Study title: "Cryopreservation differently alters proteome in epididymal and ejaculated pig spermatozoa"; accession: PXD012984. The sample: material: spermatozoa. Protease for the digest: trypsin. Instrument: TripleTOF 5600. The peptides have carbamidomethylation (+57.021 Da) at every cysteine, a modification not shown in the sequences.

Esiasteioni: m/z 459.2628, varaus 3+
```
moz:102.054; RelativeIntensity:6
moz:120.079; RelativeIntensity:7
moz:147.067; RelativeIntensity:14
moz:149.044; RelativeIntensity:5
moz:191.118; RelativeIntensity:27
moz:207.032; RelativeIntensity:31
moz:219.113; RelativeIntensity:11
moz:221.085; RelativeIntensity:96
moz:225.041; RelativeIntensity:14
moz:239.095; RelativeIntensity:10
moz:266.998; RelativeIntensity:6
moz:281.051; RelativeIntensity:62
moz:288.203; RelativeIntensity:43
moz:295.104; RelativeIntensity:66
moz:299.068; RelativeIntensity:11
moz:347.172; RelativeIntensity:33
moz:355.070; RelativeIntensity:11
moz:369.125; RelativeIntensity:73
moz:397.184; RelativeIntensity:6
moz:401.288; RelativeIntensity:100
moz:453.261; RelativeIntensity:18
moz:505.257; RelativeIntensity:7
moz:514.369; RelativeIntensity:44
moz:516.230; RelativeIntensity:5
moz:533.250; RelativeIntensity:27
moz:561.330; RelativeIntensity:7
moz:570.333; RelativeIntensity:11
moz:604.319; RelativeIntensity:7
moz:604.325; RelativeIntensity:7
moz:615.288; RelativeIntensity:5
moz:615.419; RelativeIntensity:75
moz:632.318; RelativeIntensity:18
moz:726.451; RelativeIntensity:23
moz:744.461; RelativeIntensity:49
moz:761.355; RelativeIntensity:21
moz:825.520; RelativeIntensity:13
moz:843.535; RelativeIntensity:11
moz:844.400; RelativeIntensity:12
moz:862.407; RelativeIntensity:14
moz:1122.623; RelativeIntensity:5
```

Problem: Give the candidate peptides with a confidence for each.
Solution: AFQWVETLILR
Conf.: 99%
Alternatives: none close

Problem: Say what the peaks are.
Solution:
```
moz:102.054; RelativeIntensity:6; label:Imm-E
moz:120.079; RelativeIntensity:7; label:Imm-F
moz:147.067; RelativeIntensity:14; label:?
moz:149.044; RelativeIntensity:5; label:?
moz:191.118; RelativeIntensity:27; label:a2
moz:207.032; RelativeIntensity:31; label:?
moz:219.113; RelativeIntensity:11; label:b2
moz:221.085; RelativeIntensity:96; label:?
moz:225.041; RelativeIntensity:14; label:?
moz:239.095; RelativeIntensity:10; label:?
moz:266.998; RelativeIntensity:6; label:?
moz:281.051; RelativeIntensity:62; label:?
moz:288.203; RelativeIntensity:43; label:y2
moz:295.104; RelativeIntensity:66; label:?
moz:299.068; RelativeIntensity:11; label:?
moz:347.172; RelativeIntensity:33; label:b3
moz:355.070; RelativeIntensity:11; label:?
moz:369.125; RelativeIntensity:73; label:?
moz:397.184; RelativeIntensity:6; label:?
moz:401.288; RelativeIntensity:100; label:y3
moz:453.261; RelativeIntensity:18; label:precursor-H2O+++
moz:505.257; RelativeIntensity:7; label:a4
moz:514.369; RelativeIntensity:44; label:y4
moz:516.230; RelativeIntensity:5; label:b4-NH3
moz:533.250; RelativeIntensity:27; label:b4
moz:561.330; RelativeIntensity:7; label:?
moz:570.333; RelativeIntensity:11; label:y9-H2O++
moz:604.319; RelativeIntensity:7; label:?
moz:604.325; RelativeIntensity:7; label:a5
moz:615.288; RelativeIntensity:5; label:b5-NH3
moz:615.419; RelativeIntensity:75; label:y5
moz:632.318; RelativeIntensity:18; label:b5
moz:726.451; RelativeIntensity:23; label:y6-H2O
moz:744.461; RelativeIntensity:49; label:y6
moz:761.355; RelativeIntensity:21; label:b6
moz:825.520; RelativeIntensity:13; label:y7-H2O
moz:843.535; RelativeIntensity:11; label:y7
moz:844.400; RelativeIntensity:12; label:b7-H2O
moz:862.407; RelativeIntensity:14; label:b7
moz:1122.623; RelativeIntensity:5; label:?
```